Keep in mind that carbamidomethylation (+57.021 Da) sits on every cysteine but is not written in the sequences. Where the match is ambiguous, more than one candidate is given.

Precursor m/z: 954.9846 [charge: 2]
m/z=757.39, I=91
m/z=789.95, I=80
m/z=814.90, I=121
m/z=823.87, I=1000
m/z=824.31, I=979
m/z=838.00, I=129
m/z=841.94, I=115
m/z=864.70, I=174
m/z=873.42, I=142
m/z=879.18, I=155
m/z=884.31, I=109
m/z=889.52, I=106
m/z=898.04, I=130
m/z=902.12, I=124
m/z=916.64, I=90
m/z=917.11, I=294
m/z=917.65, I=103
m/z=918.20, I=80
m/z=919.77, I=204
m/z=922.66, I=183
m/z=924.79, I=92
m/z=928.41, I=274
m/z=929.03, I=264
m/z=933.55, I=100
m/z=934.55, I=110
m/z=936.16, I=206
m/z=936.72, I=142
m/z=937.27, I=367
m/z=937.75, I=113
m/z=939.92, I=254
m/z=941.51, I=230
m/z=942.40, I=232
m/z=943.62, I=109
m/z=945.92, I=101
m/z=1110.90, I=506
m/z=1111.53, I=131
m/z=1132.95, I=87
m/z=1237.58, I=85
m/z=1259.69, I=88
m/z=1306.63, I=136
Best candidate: YVPDKLDESVLWTESK (90%)
Modifications: none
Calculated monoisotopic mass: 1907.9517 Da
Cleavages seen: 3 of 15
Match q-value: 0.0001
Order not shown by the fragments: Y1-V2, P3-K5, L6-L11, W12-K16
Peak assignments: y14^2 823.87 | b8-H2O 942.40 | y11 1306.63 | precursor-H2O^2 945.92 | b11 1259.69

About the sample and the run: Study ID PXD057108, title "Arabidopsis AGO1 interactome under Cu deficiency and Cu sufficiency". The sample is from Arabidopsis thaliana. Recorded for this sample: strain: Col-0; material: seedlings; time: 12 days growth; extract: Strep-Tactin affinity purification of TST-AGO1 complexes. Protease: trypsin. MS2 spectra: CID, acquired on Orbitrap Fusion. Fragment masses are of low resolution, good to about 0.5 m/z.